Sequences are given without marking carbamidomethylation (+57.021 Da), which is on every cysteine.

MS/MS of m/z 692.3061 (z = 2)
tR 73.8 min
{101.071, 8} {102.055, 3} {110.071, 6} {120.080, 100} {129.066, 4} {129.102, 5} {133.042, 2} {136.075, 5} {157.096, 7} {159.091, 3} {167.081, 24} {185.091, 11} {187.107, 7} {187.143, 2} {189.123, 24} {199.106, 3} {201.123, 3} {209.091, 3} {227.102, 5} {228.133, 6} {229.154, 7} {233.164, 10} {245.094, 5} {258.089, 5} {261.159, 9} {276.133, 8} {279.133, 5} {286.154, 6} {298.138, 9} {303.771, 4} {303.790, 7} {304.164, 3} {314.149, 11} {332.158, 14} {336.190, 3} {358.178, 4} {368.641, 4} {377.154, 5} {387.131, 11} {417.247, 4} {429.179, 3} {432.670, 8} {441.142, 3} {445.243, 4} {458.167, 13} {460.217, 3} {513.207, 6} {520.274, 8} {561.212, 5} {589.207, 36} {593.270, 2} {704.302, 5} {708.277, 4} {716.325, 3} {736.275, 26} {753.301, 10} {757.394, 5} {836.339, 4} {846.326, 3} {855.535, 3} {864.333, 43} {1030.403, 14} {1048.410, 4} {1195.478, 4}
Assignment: CPEAMFQPSFLG
Match probability: 99%
Could also be: -
PTMs: only the fixed ones
Molecular formula: C62H90N14O18S2
Calculated mass: 1382.5999 Da
Cleavages seen: 8 of 11
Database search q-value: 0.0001
Precursor neutral mass: 1382.598 Da
Residues whose order the peaks leave open: C1-P2, P8-S9, L11-G12
Labelled peaks:
| m/z | ion |
|---|---|
| 101.071 | imm(Q) |
| 102.055 | imm(E) |
| 120.080 | imm(F) |
| 133.042 | a1 |
| 157.096 | internal PS-CO |
| 167.081 | internal PS-H2O |
| 185.091 | internal PS |
| 189.123 | y2 |
| 199.106 | internal PE-CO |
| 209.091 | internal PE-H2O |
| 227.102 | internal PE |
| 233.164 | internal FL-CO |
| 258.089 | b2 |
| 261.159 | internal FL |
| 276.133 | internal FQ |
| 298.138 | internal PEA |
| 314.149 | internal PSF-H2O |
| 332.158 | internal PSF |
| 336.190 | y3 |
| 387.131 | b3 |
| 429.179 | internal PEAM |
| 445.243 | internal PSFL |
| 458.167 | b4 |
| 460.217 | internal FQPS |
| 520.274 | y5 |
| 561.212 | a5 |
| 589.207 | b5 |
| 704.302 | internal PEAMFQ |
| 708.277 | a6 |
| 736.275 | b6 |
| 836.339 | a7 |
| 846.326 | b7-H2O |
| 864.333 | b7 |
| 1030.403 | b9-H2O |
| 1048.410 | b9 |
| 1195.478 | b10 |

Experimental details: The sample was sourced from Actinia fragacea. Proteome survey of the sea anemone Actinia fragacea, comparing the venomous nematocyst extract with four tissues (acrorhagi, tentacles, mesenteric filaments, column) and mucus secretion. Nematocysts were isolated from pooled tentacles of specimen batches, and tissues and mucus were dissected from three specimens, to catalogue toxins, antimicrobial peptides and other bioactive proteins. The sample: extract: SDT buffer protein extract, trypsin digest. Proteins were digested with trypsin. Spectra were recorded on Q Exactive HF using HCD fragmentation.